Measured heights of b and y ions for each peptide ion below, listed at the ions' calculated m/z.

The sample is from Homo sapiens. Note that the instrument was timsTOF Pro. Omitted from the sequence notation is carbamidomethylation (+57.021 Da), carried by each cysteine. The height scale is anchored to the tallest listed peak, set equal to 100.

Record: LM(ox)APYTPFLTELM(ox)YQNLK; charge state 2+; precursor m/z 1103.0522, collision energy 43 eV
261.127 53 b2
332.164 59 b3
592.280 37 b5
665.362 32 y5
693.328 48 b6
812.397 51 y6
925.481 31 y7
937.449 100 b8
1050.533 50 b9
1054.524 49 y8
1268.656 29 y10

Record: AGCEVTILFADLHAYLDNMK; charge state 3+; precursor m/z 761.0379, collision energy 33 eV
289.096 51 b3
392.189 70 y6^2+
392.196 56 y3
418.139 74 b4
496.237 44 y8^2+
507.223 30 y4
517.208 56 b5
552.779 62 y9^2+
610.292 22 y10^2+
618.255 54 b6
620.307 27 y5
645.811 44 y11^2+
719.345 98 y12^2+
731.339 100 b7
775.887 93 y13^2+
783.371 43 y6
832.429 33 y14^2+
844.423 38 b8
854.408 16 y7
882.953 45 y15^2+
932.487 93 y16^2+
945.459 58 b17^2+
991.467 60 y8
997.009 56 y17^2+
1104.551 6 y9
1105.535 16 y19^2+

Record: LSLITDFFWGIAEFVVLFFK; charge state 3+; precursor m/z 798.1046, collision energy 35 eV
314.207 38 b3
327.205 53 y5^2+
554.334 23 y4
606.855 47 y10^2+
653.402 100 y5
752.471 45 y6
875.474 81 y14^2+
899.539 28 y7
937.503 74 b8
1028.582 27 y8
1099.619 53 y9
1180.604 5 b10
1212.703 27 y10

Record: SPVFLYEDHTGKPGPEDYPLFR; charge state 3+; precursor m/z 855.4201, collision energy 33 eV
284.160 44 b3
431.229 24 b4
544.313 99 b5
595.796 92 y10^2+
659.843 100 y11^2+
695.388 40 y5
764.875 58 b14^2+
807.407 55 y14^2+
810.414 40 y6
929.442 41 y16^2+
935.436 53 b17^2+
951.446 23 b8
1010.974 31 y17^2+
1067.516 35 y18^2+
1141.050 47 y19^2+
1190.584 6 y10
1246.574 35 b11

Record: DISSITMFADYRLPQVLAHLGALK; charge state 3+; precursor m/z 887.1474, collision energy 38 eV
516.266 35 b5
617.314 62 b6
748.355 45 b7
822.520 78 y8
847.491 100 y15^2+
956.544 37 y17^2+
1022.064 52 y18^2+
1072.588 84 y19^2+
1136.593 97 b20^2+

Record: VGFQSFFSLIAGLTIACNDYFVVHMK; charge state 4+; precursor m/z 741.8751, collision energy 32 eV
278.153 25 y2
304.166 28 b3
380.712 34 y6^2+
415.212 22 y3
432.224 29 b4
514.281 61 y4
519.256 19 b5
576.779 47 y9^2+
613.349 25 y5
656.794 75 y10^2+
666.325 14 b6
692.313 26 y11^2+
748.855 25 y12^2+
760.417 17 y6
799.379 100 y13^2+
813.393 13 b7
855.921 20 y14^2+
884.431 35 y15^2+
900.425 24 b8
919.950 61 y16^2+
1013.509 32 b9
1033.034 36 y18^2+
1038.508 18 y8
1076.550 13 y19^2+
1126.593 16 b10
1150.084 16 y20^2+
1152.551 30 y9
1312.581 11 y10
1383.618 16 y11

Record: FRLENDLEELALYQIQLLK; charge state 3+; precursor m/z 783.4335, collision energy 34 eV
373.281 55 y3
453.276 43 y7^2+
501.340 69 y4
509.254 51 b8^2+
546.303 54 b4
573.775 75 b9^2+
614.424 30 y5
630.317 55 b10^2+
665.836 46 b11^2+
722.378 36 b12^2+
742.482 62 y6
775.373 54 b6
803.909 100 b13^2+
867.938 67 b14^2+
888.457 96 b7
905.545 62 y7
1017.500 57 b8
1018.630 84 y8
1089.667 68 y9
1146.543 28 b9
1202.751 24 y10
1259.627 39 b10
1330.664 43 b11
1331.793 51 y11

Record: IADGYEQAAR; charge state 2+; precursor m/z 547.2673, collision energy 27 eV
246.156 15 y2
300.155 25 b3
317.193 16 y3
357.177 17 b4
445.252 25 y4
520.240 11 b5
574.294 41 y5
649.283 16 b6
737.358 27 y6
777.341 21 b7
794.379 57 y7
848.378 14 b8
909.406 100 y8
980.443 13 y9

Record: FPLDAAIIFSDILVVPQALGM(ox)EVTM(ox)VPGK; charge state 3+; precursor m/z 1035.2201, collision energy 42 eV
301.187 100 y3
400.255 38 y4
512.246 89 y9^2+
544.277 71 b5
547.291 47 y5
615.314 44 b6
648.339 53 y6
728.398 75 b7
745.373 87 y14^2+
747.407 30 y7
794.907 75 y15^2+
841.482 33 b8
876.450 46 y8
900.984 79 y17^2+
988.550 7 b9
1023.485 53 y9
1075.582 40 b10
1080.506 15 y10
1190.609 86 b11
1193.590 13 y11
1264.628 47 y12
1303.693 30 b12
1416.777 14 b13
1489.739 50 y14

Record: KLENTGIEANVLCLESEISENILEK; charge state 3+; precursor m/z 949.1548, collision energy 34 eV
389.239 44 y3
502.324 29 y4
585.312 73 b11^2+
616.366 100 y5
643.341 27 b6
702.367 40 y12^2+
721.869 58 b13^2+
745.409 29 y6
756.425 33 b7
832.441 36 y7
842.932 73 b15^2+
886.448 55 b16^2+
945.525 12 y8
950.970 60 b17^2+
956.505 37 b9
980.998 50 y17^2+
1007.512 33 b18^2+
1051.028 42 b19^2+
1070.548 14 b10
1161.600 32 y10
1169.616 6 b11
1229.113 48 b22^2+
1282.700 32 b12
1290.642 35 y11
1350.176 33 b24^2+

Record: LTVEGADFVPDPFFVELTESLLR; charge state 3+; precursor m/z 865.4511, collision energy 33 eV
480.772 62 y8^2+
488.319 66 y4
500.271 66 b5
617.362 61 y5
718.409 46 y6
725.901 78 y12^2+
831.493 100 y7
932.472 57 b9
960.536 52 y8
1059.604 21 y9